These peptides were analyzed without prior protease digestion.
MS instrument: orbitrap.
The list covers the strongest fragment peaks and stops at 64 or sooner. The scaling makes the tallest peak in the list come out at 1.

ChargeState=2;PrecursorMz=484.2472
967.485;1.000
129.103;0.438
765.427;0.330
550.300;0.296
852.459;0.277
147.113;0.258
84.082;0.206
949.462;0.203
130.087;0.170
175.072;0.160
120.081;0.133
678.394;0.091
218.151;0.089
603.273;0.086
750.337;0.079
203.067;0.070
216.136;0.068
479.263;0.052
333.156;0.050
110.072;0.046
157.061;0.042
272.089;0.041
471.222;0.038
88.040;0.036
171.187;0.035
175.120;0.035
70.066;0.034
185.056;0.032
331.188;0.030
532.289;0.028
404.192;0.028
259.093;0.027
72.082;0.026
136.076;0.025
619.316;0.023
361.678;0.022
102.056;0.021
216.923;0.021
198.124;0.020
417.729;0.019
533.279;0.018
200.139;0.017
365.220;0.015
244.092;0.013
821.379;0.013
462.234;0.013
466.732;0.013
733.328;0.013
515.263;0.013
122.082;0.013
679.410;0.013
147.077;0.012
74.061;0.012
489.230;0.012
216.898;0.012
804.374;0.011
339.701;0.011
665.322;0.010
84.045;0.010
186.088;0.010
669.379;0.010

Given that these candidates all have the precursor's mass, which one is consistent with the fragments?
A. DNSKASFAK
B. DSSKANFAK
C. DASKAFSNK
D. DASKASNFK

DSSKANFAK, candidate B. Count the b and y ions that match: 7 for A, 14 for B, 3 for C and 3 for D.

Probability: 0.99
Peak identities: 84.082: immonium K-NH3 | 88.040: a1 | 120.081: immonium F | 129.103: y1-H2O | 130.087: y1-NH3 | 147.113: y1 | 175.072: a2 | 185.056: b2-H2O | 186.088: int(AN) | 198.124: int(SK-H2O) | 200.139: y2-H2O | 203.067: b2 | 216.136: int(SK) | 218.151: y2 | 272.089: b3-H2O | 331.188: y6-NH3^2 | 333.156: int(ANF) | 339.701: y6^2 | 365.220: y3 | 404.192: int(ANFA) | 417.729: y8-H2O^2 | 462.234: y4-NH3 | 471.222: b5-H2O | 479.263: y4 | 489.230: b5 | 550.300: y5 | 603.273: b6 | 678.394: y6 | 750.337: b7 | 765.427: y7 | 821.379: b8 | 852.459: y8 | 967.485: precursor